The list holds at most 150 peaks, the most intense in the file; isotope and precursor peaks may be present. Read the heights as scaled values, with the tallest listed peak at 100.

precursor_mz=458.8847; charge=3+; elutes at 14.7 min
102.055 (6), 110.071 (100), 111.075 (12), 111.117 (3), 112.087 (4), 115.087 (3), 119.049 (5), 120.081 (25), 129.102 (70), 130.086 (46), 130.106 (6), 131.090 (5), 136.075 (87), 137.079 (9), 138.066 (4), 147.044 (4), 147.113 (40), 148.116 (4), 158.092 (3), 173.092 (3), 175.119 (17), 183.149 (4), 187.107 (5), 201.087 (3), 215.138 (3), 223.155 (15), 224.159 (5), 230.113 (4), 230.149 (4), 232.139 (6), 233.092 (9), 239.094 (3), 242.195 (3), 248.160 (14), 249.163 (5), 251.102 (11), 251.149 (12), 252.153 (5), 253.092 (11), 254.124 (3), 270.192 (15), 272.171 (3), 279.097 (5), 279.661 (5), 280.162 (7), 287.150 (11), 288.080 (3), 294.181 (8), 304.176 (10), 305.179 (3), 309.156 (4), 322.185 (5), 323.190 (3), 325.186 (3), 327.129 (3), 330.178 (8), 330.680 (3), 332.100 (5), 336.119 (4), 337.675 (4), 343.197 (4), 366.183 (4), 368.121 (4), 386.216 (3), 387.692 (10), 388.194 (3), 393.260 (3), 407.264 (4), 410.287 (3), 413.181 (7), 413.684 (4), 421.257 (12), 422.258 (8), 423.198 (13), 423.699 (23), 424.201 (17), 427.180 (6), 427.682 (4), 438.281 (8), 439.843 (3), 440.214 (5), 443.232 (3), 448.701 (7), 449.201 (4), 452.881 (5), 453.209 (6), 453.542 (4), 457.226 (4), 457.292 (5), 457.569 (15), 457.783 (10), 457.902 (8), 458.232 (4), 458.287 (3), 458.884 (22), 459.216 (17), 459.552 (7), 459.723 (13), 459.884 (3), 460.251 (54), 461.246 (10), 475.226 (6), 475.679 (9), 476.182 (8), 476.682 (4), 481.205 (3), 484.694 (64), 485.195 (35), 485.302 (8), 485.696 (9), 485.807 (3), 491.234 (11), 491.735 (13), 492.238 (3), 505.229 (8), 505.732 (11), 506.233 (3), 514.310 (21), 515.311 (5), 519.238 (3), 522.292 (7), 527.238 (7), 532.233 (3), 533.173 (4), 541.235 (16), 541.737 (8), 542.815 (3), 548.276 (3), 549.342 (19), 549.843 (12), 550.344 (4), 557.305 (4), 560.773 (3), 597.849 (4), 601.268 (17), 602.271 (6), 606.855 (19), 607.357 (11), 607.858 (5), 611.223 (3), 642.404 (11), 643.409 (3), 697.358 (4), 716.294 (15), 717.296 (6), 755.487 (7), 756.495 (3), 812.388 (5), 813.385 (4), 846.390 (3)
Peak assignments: 147.11 y1, 294.18 y2, 407.26 y3, 522.29 y4, 330.18 y5++, 387.69 y6++, 601.27 b5, 716.29 b6, 427.18 b7++, 484.69 b8++, 541.24 b9++, 129.10 y1-H2O, 130.09 y1-NH3, 254.12 b2-NH3, 532.23 b9-H2O++, 452.88 precursor-H2O+++, 453.21 precursor-NH3+++, 458.88 precursor+++, 368.12 DDH internal, 481.21 DHDL internal, 110.07 immonium H, 112.09 immonium R-NH3, 120.08 immonium F, 111.08 immonium H iso1, 130.11 y1-H2O iso1, 131.09 y1-NH3 iso1, 148.12 y1 iso1, 330.68 y5++ iso1, 388.19 y6++ iso1, 427.68 b7++ iso1, 453.54 precursor-NH3+++ iso1, 459.22 precursor+++ iso1, 459.55 precursor+++ iso2, 459.88 precursor+++ iso3, 485.20 b8++ iso1, 485.70 b8++ iso2, 541.74 b9++ iso1, 602.27 b5 iso1, 717.30 b6 iso1
Shortlist:
1) NRNTDDHDLFK - 0.99
Elemental formula: C57H87N19O21 | Theoretical neutral mass: 1373.6324 Da | Precursor mass error: -0.1 ppm | Intensity explained: 42% | Bonds covered: 6 of 10 | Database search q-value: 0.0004 | Protein match: Exported protein (CCNA_01521, A0A0H3C6U0) | Residues: 249-259 | Order not shown by the fragments: N1-D5
Probable second peptide in the scan: YDGATLIKPNRK, 3+, precursor 459.26. Ions: 279.10 b2, 336.12 b3, 514.31 y4, 642.40 y5, 755.49 y6

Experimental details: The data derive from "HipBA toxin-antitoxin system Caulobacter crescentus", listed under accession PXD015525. The sample was taken from Caulobacter vibrioides NA1000. The digest was prepared with trypsin. Precursors were fragmented using HCD; instrument: Q Exactive.